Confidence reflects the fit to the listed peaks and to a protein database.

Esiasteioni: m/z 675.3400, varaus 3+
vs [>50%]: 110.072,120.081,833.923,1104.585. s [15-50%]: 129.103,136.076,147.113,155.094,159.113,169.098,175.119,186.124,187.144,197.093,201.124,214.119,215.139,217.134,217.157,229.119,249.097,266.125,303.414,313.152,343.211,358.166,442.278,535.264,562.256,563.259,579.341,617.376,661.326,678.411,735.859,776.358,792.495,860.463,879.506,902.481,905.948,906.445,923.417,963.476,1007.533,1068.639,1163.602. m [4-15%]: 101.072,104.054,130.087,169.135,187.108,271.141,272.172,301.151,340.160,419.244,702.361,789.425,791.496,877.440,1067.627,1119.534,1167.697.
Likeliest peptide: VNGSPVDNHPFAGDVVFPR
Posterior probability: 99%
Modifications: none
Formula: C91H134N26O27
Mass error: +3.5 ppm
Bond coverage: 12 of 18
Organism: Homo sapiens
Neutral mass: 2022.998 Da
Peak labels:
y1 175.119
y2 272.172
y3 419.244
y5 617.376
y7 789.425
y8 860.463
y9 1007.533
y10 1104.585
y13 2+ 735.859
y15 2+ 833.923
y16 2+ 877.440
y17 2+ 905.948
b2 214.119
b3 271.141
b2-NH3 197.093
b4-H2O 340.160
a2 186.124
int. PVDNH 563.259
Imm-H 110.072
Imm-F 120.081
y17 2+ isotope 906.445

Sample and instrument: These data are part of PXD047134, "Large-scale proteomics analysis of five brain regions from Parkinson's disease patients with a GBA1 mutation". This sample is of Homo sapiens origin. The peptides come from proteins digested with trypsin. MS instrument: Q Exactive HF | fragmentation: HCD.